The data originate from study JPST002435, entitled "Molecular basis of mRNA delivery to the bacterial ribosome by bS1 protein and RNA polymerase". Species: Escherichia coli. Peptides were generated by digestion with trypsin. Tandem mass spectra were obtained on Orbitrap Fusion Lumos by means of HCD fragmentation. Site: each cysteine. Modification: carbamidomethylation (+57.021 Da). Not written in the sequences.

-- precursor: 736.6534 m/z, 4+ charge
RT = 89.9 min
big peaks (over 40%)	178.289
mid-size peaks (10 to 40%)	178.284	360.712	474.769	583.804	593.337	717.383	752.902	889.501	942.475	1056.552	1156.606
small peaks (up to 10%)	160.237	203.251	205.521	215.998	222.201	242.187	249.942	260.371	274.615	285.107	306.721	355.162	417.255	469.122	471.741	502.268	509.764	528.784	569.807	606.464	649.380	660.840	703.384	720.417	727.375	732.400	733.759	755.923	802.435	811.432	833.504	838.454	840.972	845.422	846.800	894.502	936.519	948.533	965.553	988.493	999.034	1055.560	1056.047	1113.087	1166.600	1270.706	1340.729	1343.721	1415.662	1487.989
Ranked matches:
* LRHELALDW(+31.99)PGIAVALTLMDDIAHLK	90%
Modified residues: dioxidation on W9; Monoisotopic mass: 2942.5688 Da; Precursor mass error: +5.3 ppm; Matched intensity: 53%; Cleavages seen: 14 of 25; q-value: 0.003; Organism: Escherichia coli; Observed mass: 2942.584 Da
Identified fragments:
y7	811.432
y8	942.475
y8++	471.741
y9	1055.560
y10	1156.606
y12	1340.729
y14++	755.923
y16++	840.972
y17++	889.501
y17+++	593.337
y19++	1056.047
b5	649.380
b6	720.417
b6++	360.712
b7	833.504
b7++	417.255
b8	948.533
b8++	474.769
b9	1166.600
b9++	583.804
b11++	660.840
b12++	717.383
b13++	752.902
b13+++	502.268
b14++	802.435
b16++	894.502
y2-H2O	242.187
y10-H2O++	569.807
p-NH3++++	732.400
y19++ 13C	1056.552